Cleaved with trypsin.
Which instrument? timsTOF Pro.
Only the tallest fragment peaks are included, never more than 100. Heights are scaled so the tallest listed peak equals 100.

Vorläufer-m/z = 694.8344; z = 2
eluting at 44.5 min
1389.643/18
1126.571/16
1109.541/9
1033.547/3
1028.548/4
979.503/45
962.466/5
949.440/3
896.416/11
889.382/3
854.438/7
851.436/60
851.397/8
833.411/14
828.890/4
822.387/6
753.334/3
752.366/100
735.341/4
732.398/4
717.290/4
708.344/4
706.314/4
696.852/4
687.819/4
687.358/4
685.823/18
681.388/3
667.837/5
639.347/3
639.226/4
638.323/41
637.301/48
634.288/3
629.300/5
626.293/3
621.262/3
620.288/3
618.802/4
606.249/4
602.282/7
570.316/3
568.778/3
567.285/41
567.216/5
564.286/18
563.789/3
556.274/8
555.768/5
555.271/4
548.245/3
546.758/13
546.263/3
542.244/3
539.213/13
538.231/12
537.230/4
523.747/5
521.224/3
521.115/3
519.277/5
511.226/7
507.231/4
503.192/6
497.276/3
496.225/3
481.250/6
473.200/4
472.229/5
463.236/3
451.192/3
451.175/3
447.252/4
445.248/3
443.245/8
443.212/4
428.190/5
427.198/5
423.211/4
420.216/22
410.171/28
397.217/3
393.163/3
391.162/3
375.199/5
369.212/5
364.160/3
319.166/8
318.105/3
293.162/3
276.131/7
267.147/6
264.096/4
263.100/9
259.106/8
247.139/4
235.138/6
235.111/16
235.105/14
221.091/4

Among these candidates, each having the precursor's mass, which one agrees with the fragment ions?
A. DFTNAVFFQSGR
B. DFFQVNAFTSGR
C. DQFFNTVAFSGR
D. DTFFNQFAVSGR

B = DFFQVNAFTSGR.

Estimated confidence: very high, 99%
Labelled peaks: {"y7": 752.366, "y8": 851.436, "b5": 637.301, "y9": 979.503, "y6": 638.323, "y5": 567.285, "b3": 410.171, "y4": 420.216, "precursor-H2O++": 685.823, "y10": 1126.571, "a2": 235.111, "y8-H2O": 833.411, "b4": 538.231, "y10-NH3": 1109.541, "b2": 263.100, "y3": 319.166, "b7": 822.387, "y9-H2O++": 481.250, "y9-NH3": 962.466, "y7-NH3": 735.341, "y10-NH3++": 555.271, "y10++": 563.789}